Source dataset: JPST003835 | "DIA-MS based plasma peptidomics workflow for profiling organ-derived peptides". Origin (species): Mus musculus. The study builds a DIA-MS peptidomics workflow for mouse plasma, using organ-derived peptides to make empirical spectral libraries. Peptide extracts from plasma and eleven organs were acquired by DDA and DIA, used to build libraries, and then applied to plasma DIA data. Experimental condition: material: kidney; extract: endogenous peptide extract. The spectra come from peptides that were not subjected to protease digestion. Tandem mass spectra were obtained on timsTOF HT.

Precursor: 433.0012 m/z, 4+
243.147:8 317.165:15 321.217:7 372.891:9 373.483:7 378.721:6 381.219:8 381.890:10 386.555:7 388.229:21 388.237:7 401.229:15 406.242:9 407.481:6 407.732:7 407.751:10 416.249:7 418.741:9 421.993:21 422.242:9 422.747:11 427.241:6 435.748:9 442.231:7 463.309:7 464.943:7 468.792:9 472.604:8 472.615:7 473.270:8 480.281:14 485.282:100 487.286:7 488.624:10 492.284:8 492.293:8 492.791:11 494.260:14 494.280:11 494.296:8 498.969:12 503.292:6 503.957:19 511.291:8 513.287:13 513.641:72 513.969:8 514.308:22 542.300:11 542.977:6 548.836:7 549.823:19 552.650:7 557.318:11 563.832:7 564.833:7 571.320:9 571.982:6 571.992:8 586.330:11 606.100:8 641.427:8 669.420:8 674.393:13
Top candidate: [Acetyl]-MFRRILQRTPGRVG (secure)
Modified residues: acetylation on the N-terminus
Molecular formula: C75H129N27O18S
Monoisotopic mass: 1727.9730 Da
Matched intensity: 26%
Backbone bonds with an ion: 7 of 13
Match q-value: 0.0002
Protein's organism: Mus musculus
Observed mass: 1727.976 Da
Residues the ladder does not order: M1-R4, G11-G14
Explained peaks: y5 485.28, y4 388.23, b4++ 317.17, y6 586.33, b7++ 494.28, b8+++ 381.89, y8++ 435.75, y5++ 243.15, y9++ 492.29, y10++ 548.84